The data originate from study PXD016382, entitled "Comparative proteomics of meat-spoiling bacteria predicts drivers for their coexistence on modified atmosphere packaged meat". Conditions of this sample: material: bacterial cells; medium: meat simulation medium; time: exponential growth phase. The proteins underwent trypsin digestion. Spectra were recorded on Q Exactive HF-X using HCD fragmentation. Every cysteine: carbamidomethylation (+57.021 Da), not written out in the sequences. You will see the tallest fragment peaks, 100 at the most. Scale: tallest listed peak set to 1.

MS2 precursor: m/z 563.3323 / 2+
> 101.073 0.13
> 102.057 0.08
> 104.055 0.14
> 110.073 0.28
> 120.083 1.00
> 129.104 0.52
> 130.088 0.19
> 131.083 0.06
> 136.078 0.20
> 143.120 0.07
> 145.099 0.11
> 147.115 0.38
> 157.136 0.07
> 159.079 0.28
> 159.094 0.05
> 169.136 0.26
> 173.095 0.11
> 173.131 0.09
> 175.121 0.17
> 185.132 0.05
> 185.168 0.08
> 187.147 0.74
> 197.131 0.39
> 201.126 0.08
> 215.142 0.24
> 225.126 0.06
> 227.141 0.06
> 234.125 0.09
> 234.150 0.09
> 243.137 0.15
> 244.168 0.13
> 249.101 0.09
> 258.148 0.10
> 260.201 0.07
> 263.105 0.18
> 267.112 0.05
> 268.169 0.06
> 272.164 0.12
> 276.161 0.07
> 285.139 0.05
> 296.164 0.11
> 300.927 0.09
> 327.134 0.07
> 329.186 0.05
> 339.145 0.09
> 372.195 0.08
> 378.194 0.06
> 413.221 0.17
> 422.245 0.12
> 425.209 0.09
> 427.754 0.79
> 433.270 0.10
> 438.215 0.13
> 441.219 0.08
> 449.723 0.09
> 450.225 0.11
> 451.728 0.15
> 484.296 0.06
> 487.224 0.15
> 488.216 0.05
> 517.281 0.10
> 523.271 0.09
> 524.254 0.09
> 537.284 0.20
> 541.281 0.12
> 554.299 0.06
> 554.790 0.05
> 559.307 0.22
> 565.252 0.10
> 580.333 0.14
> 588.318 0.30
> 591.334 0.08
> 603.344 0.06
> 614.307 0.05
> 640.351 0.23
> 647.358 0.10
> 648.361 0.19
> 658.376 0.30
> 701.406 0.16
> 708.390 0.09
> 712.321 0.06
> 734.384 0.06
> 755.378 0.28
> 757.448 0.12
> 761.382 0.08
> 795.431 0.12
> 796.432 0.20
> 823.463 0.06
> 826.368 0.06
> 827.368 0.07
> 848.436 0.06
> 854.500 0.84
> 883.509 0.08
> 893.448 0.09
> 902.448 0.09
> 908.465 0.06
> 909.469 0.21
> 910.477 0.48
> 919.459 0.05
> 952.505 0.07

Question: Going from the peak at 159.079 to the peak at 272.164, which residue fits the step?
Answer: It works out to 113.085, which fits leucine or isoleucine (L/I) (residue mass 113.084).

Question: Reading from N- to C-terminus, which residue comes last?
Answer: Lysine (K)

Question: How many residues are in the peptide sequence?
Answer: Residue count: 10.

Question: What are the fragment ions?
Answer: {"147.115": "y1 +K", "422.245": "y3 +FQ", "559.307": "y4 +H", "658.376": "y5 +V", "757.448": "y6 +V", "854.500": "y7 +P", "427.754": "y7^2+", "484.296": "y8^2+ +L", "159.079": "b2 +TG", "272.164": "b3 +L", "129.104": "y1-H2O", "130.088": "y1-NH3", "258.148": "y2-NH3", "131.083": "a2", "244.168": "a3", "268.169": "internal-GLP", "580.333": "internal-PVVHF", "708.390": "internal-PVVHFQ", "101.073": "immonium Q", "110.073": "immonium H", "120.083": "immonium F"}

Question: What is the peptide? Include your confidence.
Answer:
1. TGLPVVHFQK [99%]
Likely interfering peptide: KVPNDSQANMDDILK, 3+, precursor 563.29. Ions: y2 260.201, b5 554.299, y5 603.344, y6 734.384, y7 848.436